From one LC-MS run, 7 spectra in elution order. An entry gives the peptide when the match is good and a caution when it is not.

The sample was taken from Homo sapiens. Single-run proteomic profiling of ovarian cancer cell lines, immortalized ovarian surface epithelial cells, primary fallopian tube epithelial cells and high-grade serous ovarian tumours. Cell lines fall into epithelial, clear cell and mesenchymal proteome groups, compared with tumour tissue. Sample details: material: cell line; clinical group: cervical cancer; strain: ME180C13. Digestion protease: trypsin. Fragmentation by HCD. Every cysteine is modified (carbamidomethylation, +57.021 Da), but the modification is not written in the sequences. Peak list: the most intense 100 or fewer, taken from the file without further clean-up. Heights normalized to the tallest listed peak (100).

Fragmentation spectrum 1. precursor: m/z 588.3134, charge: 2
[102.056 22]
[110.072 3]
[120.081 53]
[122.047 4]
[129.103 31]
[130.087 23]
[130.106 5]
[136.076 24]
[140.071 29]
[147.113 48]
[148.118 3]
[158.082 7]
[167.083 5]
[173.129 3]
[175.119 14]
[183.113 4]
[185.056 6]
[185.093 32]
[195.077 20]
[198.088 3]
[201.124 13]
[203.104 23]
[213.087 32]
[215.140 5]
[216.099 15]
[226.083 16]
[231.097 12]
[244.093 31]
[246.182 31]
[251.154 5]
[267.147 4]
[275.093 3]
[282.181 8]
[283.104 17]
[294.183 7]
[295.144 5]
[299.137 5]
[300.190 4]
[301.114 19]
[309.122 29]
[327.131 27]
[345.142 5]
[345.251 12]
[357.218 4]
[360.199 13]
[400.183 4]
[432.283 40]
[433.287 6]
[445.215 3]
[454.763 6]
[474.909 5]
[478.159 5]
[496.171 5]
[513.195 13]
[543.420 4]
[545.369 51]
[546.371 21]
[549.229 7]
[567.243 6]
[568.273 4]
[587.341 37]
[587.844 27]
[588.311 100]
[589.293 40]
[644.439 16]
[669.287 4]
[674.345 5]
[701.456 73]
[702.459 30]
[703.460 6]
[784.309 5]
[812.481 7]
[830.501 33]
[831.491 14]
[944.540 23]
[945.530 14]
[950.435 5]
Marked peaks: 102.056 (a1); 129.103 (y1-H2O); 130.087 (y1-NH3); 130.106 (y1-H2O isotope); 147.113 (y1); 148.118 (y1 isotope); 173.129 (internal LS-CO); 183.113 (internal LS-H2O); 198.088 (internal TN-H2O); 201.124 (internal LS); 203.104 (a2); 213.087 (b2-H2O); 216.099 (internal TN); 226.083 (internal NE-H2O); 231.097 (b2); 244.093 (internal NE); 246.182 (y2); 282.181 (internal VLS-H2O); 283.104 (internal NEG-H2O); 300.190 (internal VLS); 301.114 (internal NEG); 327.131 (b3-H2O); 345.142 (b3); 345.251 (y3); 400.183 (internal NEGV); 432.283 (y4); 433.287 (y4 isotope); 513.195 (b5-H2O); 545.369 (y5); 546.371 (y5 isotope); 644.439 (y6); 701.456 (y7); 702.459 (y7 isotope); 703.460 (y7 2nd isotope); 812.481 (y8-H2O); 830.501 (y8); 944.540 (y9)
Best hit: ETNEGVLSVVK isolated at M+1 (confidence 75%); ETN(deam)EGVLSVVK (confidence 15%)
Deamidation and a 13C precursor both add about 1 Da.

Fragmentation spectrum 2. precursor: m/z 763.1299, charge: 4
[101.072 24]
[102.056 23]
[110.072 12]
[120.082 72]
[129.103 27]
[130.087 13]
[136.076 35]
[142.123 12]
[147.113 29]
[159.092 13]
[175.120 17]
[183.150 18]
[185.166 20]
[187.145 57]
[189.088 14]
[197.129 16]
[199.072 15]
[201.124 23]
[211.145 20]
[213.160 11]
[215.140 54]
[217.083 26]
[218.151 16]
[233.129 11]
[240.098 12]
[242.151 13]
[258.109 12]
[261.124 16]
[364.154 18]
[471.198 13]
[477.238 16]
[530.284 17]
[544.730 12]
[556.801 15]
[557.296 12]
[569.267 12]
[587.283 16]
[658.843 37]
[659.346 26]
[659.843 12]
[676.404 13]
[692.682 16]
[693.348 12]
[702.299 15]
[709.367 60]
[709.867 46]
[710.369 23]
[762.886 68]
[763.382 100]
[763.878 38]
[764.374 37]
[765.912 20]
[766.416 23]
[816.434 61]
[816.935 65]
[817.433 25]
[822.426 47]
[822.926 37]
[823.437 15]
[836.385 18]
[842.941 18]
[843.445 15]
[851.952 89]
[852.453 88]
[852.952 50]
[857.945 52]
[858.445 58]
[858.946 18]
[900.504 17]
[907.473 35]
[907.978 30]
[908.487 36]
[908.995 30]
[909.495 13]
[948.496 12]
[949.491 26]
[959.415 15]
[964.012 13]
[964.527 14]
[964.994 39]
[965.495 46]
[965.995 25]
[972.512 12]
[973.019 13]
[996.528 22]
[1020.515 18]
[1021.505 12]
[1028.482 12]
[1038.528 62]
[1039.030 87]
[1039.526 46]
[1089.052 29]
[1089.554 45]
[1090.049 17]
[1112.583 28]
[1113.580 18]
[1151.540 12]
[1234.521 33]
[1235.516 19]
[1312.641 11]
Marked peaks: 101.072 (a1); 102.056 (imm(E)); 110.072 (imm(H)); 120.082 (imm(F)); 129.103 (y1-H2O); 130.087 (y1-NH3); 147.113 (y1); 201.124 (y2-NH3); 218.151 (y2); 556.801 (y9 2+); 569.267 (b7-H2O); 587.283 (b7); 658.843 (y11 2+); 659.346 (y11 2+ isotope); 659.843 (y11 2+ 2nd isotope); 702.299 (b8); 709.367 (y12 2+); 709.867 (y12 2+ isotope); 710.369 (y12 2+ 2nd isotope); 765.912 (y13 2+); 766.416 (y13 2+ isotope); 816.434 (y14 2+); 816.935 (y14 2+ isotope); 817.433 (y14 2+ 2nd isotope); 842.941 (y15-H2O 2+); 843.445 (y15-H2O 2+ isotope); 851.952 (y15 2+); 852.453 (y15 2+ isotope); 852.952 (y15 2+ 2nd isotope); 900.504 (y7); 959.415 (b11-H2O); 964.012 (y17-NH3 2+); 972.512 (y17 2+); 973.019 (y17 2+ isotope); 1112.583 (y9); 1113.580 (y9 isotope); 1234.521 (b13); 1235.516 (b13 isotope)
Best hit: QGTSGGVDTSSEQIATLTGFPDFREHIAK (confidence 99%)

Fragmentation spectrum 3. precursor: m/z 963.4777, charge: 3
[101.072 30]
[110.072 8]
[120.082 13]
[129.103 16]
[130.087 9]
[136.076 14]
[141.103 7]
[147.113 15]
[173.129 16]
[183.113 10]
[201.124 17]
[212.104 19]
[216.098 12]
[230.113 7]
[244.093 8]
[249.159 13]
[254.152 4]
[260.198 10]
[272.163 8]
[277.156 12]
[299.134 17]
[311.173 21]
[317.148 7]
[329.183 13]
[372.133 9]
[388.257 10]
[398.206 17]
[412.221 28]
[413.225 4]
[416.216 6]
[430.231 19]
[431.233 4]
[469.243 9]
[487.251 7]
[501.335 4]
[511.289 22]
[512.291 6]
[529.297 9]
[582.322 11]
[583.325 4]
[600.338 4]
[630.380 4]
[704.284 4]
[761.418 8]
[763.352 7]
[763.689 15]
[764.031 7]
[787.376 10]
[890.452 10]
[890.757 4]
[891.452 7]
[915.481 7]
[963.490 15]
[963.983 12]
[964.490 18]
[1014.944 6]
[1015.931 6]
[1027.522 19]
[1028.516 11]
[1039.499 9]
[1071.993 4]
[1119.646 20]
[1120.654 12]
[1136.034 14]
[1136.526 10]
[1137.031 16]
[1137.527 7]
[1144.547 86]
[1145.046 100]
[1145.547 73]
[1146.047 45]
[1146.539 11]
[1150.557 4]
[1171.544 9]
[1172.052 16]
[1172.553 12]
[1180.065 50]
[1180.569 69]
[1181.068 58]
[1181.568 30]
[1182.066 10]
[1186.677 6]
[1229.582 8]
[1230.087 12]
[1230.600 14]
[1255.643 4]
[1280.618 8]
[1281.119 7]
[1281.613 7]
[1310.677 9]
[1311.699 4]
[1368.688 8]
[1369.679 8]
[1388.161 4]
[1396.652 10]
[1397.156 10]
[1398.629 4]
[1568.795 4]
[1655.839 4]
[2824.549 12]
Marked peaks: 101.072 (imm(Q)); 110.072 (imm(H)); 120.082 (imm(F)); 129.103 (y1-H2O); 130.087 (y1-NH3); 147.113 (y1); 173.129 (a2); 183.113 (b2-H2O); 201.124 (b2); 212.104 (internal PN); 216.098 (internal SQ); 230.113 (internal QT); 260.198 (y2); 299.134 (internal SQT-H2O); 311.173 (b3-H2O); 317.148 (internal SQT); 329.183 (b3); 372.133 (internal PNC); 388.257 (y3); 412.221 (b4-H2O); 413.225 (b4-H2O isotope); 416.216 (internal SQTV); 430.231 (b4); 431.233 (b4 isotope); 501.335 (y4); 511.289 (b5-H2O); 512.291 (b5-H2O isotope); 529.297 (b5); 582.322 (b6-H2O); 583.325 (b6-H2O isotope); 600.338 (b6); 630.380 (y5); 761.418 (y6); 890.452 (y7); 891.452 (y7 isotope); 1027.522 (y8); 1028.516 (y8 isotope); 1136.034 (y19-NH3 2+); 1136.526 (y19-NH3 2+ isotope); 1137.031 (y19-NH3 2+ 2nd isotope); 1137.527 (y19-NH3 2+ 3rd isotope); 1144.547 (y19 2+); 1145.046 (y19 2+ isotope); 1145.547 (y19 2+ 2nd isotope); 1146.047 (y19 2+ 3rd isotope); 1171.544 (y20-NH3 2+); 1172.052 (y20-NH3 2+ isotope); 1172.553 (y20-NH3 2+ 2nd isotope); 1180.065 (y20 2+); 1180.569 (y20 2+ isotope); 1181.068 (y20 2+ 2nd isotope); 1181.568 (y20 2+ 3rd isotope); 1229.582 (y21 2+); 1230.087 (y21 2+ isotope); 1368.688 (y11); 1568.795 (y13); 1655.839 (y14)
Best hit: LSQTVAPNCFNSSINNIHEMEIQLK isolated at M+1 (confidence 90%)

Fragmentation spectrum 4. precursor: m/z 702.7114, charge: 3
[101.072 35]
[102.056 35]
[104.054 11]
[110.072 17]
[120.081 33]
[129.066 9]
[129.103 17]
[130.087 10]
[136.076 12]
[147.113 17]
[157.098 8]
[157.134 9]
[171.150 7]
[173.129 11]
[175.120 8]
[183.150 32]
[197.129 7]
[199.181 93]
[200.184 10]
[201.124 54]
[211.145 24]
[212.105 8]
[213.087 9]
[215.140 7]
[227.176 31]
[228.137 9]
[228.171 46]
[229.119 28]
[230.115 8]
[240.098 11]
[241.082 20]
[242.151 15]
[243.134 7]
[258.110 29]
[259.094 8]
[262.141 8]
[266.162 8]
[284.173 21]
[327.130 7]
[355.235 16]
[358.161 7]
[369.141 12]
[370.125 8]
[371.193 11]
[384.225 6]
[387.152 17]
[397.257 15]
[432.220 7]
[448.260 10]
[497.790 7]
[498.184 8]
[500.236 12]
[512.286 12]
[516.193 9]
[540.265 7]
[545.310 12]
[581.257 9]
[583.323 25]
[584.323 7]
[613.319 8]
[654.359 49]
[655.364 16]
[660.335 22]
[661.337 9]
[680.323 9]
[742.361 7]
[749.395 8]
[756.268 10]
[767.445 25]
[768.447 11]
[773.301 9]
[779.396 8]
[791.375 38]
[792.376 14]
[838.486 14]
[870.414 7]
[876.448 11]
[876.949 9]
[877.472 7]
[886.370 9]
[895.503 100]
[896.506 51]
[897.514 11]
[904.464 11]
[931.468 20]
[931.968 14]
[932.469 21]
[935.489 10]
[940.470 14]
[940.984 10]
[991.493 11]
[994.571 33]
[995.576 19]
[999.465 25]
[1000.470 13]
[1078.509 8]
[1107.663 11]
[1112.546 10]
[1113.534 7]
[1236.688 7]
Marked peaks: 101.072 (imm(Q)); 102.056 (imm(E)); 110.072 (imm(H)); 129.066 (internal GA); 129.103 (y1-H2O); 130.087 (y1-NH3); 147.113 (y1); 157.098 (internal VG); 199.181 (a2); 200.184 (a2 isotope); 201.124 (internal DL-CO); 215.140 (internal EL-CO); 227.176 (b2); 228.137 (internal VGA); 229.119 (internal DL); 230.115 (internal QE-CO); 240.098 (internal QE-H2O); 241.082 (internal EQ(deam)-H2O); 242.151 (internal IQ); 243.134 (internal EL); 258.110 (internal QE); 259.094 (internal EQ(deam)); 266.162 (y2-H2O); 284.173 (y2); 355.235 (b3); 369.141 (internal QEQ(deam)-H2O); 371.193 (internal IQE); 384.225 (y7 2+); 387.152 (internal QEQ(deam)); 397.257 (y3); 448.260 (y9 2+); 497.790 (y10 2+); 500.236 (internal IQEQ(deam)); 512.286 (y4); 516.193 (internal QEQ(deam)E); 583.323 (y5); 584.323 (y5 isotope); 613.319 (b5); 654.359 (y6); 655.364 (y6 isotope); 742.361 (b6); 767.445 (y7); 768.447 (y7 isotope); 838.486 (y8); 870.414 (b7); 876.448 (y16 2+); 876.949 (y16 2+ isotope); 895.503 (y9); 896.506 (y9 isotope); 897.514 (y9 2nd isotope); 931.468 (y17-H2O 2+); 931.968 (y17-H2O 2+ isotope); 932.469 (y17-H2O 2+ 2nd isotope); 940.470 (y17 2+); 994.571 (y10); 995.576 (y10 isotope); 999.465 (b8); 1000.470 (b8 isotope); 1107.663 (y11); 1112.546 (b9); 1236.688 (y12)
Best hit: LIQEQ(deam)EQELVGALAADLHK (confidence 95%)

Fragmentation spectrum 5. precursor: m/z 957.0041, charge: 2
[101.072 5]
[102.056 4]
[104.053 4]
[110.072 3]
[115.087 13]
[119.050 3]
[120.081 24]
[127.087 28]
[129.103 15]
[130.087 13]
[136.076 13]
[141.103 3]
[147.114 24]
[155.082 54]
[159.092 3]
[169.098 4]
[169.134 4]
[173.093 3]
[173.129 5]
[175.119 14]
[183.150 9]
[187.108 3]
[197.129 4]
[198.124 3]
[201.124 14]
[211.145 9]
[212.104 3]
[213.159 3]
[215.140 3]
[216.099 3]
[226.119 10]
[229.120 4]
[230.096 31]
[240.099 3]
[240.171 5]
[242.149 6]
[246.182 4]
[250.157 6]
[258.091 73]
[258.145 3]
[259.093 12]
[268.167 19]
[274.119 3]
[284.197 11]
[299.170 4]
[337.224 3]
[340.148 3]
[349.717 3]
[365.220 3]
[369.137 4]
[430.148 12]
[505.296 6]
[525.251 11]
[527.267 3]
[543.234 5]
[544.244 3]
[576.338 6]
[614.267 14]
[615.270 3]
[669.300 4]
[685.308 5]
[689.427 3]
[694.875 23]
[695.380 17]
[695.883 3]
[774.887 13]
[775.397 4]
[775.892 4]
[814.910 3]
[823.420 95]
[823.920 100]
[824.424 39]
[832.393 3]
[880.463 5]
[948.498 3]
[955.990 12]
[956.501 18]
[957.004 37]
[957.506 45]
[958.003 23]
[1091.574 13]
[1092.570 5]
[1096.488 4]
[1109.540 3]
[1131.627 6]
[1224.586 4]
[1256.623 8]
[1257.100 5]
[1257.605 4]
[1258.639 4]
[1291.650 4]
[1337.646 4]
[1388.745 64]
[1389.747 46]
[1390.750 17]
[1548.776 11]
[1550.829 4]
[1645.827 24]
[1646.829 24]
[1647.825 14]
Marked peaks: 102.056 (imm(E)); 127.087 (a2); 129.103 (y1-H2O); 130.087 (y1-NH3); 147.114 (y1); 155.082 (b2); 173.093 (internal TA); 173.129 (internal SL-CO); 183.150 (internal PL-CO); 201.124 (internal SL); 211.145 (internal PL); 230.096 (internal PC-CO); 240.171 (a3); 246.182 (y2); 250.157 (b3-H2O); 258.091 (internal PC); 259.093 (internal PC isotope); 268.167 (b3); 337.224 (a4); 365.220 (b4); 505.296 (y5); 525.251 (b5); 576.338 (y6); 689.427 (y7); 694.875 (y13 2+); 695.380 (y13 2+ isotope); 695.883 (y13 2+ 2nd isotope); 774.887 (y14 2+); 814.910 (y15-NH3 2+); 823.420 (y15 2+); 823.920 (y15 2+ isotope); 824.424 (y15 2+ 2nd isotope); 948.498 (precursor-NH3 2+); 957.004 (precursor 2+); 957.506 (precursor 2+ isotope); 958.003 (precursor 2+ 2nd isotope); 1091.574 (y10); 1092.570 (y10 isotope); 1224.586 (b11); 1337.646 (b12); 1388.745 (y13); 1389.747 (y13 isotope); 1390.750 (y13 2nd isotope); 1548.776 (y14); 1645.827 (y15); 1646.829 (y15 isotope); 1647.825 (y15 2nd isotope)
Best hit: GPLPCPSLCELLASTAVK (confidence 99%)

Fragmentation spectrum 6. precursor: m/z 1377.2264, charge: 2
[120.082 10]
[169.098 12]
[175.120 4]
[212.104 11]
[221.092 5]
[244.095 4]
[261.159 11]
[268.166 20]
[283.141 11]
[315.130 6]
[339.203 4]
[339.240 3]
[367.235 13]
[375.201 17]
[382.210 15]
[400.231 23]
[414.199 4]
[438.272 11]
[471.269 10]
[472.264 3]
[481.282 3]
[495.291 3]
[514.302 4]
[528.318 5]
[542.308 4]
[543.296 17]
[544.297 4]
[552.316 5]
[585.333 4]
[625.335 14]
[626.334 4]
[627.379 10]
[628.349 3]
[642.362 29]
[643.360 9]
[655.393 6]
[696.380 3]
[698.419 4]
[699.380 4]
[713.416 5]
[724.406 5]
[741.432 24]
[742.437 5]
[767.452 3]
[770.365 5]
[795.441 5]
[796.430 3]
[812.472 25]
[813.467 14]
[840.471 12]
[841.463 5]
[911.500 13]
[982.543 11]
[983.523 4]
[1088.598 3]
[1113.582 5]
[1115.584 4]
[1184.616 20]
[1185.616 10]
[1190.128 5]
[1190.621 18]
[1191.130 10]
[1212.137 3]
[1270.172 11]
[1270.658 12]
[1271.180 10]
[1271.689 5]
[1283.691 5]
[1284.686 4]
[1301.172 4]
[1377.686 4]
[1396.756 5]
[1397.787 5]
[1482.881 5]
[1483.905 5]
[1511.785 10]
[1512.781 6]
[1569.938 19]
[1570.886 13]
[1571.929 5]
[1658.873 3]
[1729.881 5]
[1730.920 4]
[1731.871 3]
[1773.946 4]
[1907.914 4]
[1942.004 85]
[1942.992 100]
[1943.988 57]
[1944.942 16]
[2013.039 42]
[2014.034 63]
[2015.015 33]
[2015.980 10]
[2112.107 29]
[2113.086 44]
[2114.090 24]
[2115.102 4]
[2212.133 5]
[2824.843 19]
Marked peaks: 120.082 (imm(F)); 169.098 (internal PA); 175.120 (y1); 212.104 (internal NP); 261.159 (b2); 268.166 (internal PAV); 283.141 (internal NPA); 367.235 (internal PAVV); 375.201 (b3); 382.210 (internal NPAV); 400.231 (y3); 438.272 (internal PAVVA); 471.269 (y4); 472.264 (b4); 542.308 (y5); 543.296 (b5); 544.297 (b5 isotope); 625.335 (b6-NH3); 626.334 (b6-NH3 isotope); 642.362 (b6); 643.360 (b6 isotope); 655.393 (y6); 724.406 (b7-NH3); 741.432 (b7); 742.437 (b7 isotope); 795.441 (b8-NH3); 812.472 (b8); 840.471 (y9); 911.500 (y10); 982.543 (y11); 1113.582 (y12); 1184.616 (y13); 1185.616 (y13 isotope); 1190.128 (y25 2+); 1283.691 (y14); 1284.686 (y14 isotope); 1396.756 (y15); 1511.785 (y16); 1512.781 (y16 isotope); 1658.873 (y17); 1729.881 (y18); 1942.004 (y20); 1942.992 (y20 isotope); 1943.988 (y20 2nd isotope); 2013.039 (y21); 2014.034 (y21 isotope); 2112.107 (y22); 2212.133 (b23)
Best hit: FLNPAVVAPDAFDIVAMAAGGALAAPQR (confidence 99%)

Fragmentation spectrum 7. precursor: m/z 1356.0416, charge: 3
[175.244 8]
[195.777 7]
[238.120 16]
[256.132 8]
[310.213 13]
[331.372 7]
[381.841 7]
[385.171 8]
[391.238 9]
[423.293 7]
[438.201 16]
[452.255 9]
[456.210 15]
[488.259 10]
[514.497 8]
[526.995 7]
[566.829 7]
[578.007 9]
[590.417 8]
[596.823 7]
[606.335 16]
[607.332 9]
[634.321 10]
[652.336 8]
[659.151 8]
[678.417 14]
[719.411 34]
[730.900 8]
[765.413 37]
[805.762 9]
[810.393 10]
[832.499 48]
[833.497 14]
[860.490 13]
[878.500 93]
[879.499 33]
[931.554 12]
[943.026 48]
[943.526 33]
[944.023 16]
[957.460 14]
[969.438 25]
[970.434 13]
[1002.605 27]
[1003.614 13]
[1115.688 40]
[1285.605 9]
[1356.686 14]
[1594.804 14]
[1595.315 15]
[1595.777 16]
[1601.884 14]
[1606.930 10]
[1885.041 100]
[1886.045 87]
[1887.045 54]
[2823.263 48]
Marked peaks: 238.120 (internal APS-H2O); 256.132 (internal APS); 310.213 (internal PVI); 385.171 (b4); 391.238 (y3); 438.201 (b5-H2O); 452.255 (internal PSAPV); 456.210 (b5); 606.335 (y5); 607.332 (y5 isotope); 634.321 (b7-H2O); 652.336 (b7); 719.411 (y6); 765.413 (b8); 832.499 (y7); 833.497 (y7 isotope); 860.490 (b9-H2O); 878.500 (b9); 879.499 (b9 isotope); 931.554 (y8); 943.026 (y17 2+); 943.526 (y17 2+ isotope); 944.023 (y17 2+ 2nd isotope); 1002.605 (y9); 1003.614 (y9 isotope); 1115.688 (y10); 1594.804 (y30 2+); 1595.315 (y30 2+ isotope); 1601.884 (y14); 1885.041 (y17); 1886.045 (y17 isotope); 1887.045 (y17 2nd isotope)
Best hit: EAPSAPVILPSAEQ(deam)TTLEASSTPADMQNILAVLLSQLMK (confidence 85%); EAPSAPVILPSAEQTTLEASSTPADMQNILAVLLSQLMK isolated at M+1 (confidence 5%)
Deamidation and a 13C precursor both add about 1 Da.